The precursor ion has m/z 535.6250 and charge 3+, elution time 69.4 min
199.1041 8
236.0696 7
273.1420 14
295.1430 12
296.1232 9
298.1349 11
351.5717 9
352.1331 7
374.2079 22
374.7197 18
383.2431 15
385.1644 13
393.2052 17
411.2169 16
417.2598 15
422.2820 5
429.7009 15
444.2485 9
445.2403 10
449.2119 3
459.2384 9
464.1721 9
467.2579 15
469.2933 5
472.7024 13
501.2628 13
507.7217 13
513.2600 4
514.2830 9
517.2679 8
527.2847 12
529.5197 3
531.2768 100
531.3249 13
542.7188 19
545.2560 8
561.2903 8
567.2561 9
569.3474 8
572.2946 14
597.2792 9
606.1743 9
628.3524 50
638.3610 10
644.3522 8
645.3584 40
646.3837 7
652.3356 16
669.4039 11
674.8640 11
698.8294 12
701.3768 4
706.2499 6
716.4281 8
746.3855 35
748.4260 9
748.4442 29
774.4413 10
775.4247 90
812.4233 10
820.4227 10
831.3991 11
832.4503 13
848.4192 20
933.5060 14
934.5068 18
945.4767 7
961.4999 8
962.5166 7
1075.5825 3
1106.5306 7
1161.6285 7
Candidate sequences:
1. LFRPNFWISPEAK | 99%
PTMs: none; Elemental formula: C78H113N19O18; Monoisotopic mass: 1603.8511 Da; Taxon: Flavobacterium johnsoniae; Measured neutral mass: 1603.853 Da; Order not fixed by the main ion series: F2-R3, P4-N5, P10-K13
Fragment ions:
* 417.2598 = b3
* 444.2485 = y4
* 513.2600 = y5-H2O
* 531.2768 = y5
* 628.3524 = b5
* 644.3522 = y6
* 746.3855 = y12++
* 775.4247 = b6
* 812.4233 = y7-H2O
* 933.5060 = a7
* 961.4999 = b7
* 1161.6285 = b9

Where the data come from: The sample is from Flavobacterium johnsoniae. Sample details: medium: CYE medium. For digestion, trypsin was used. The peptides were measured on timsTOF Pro.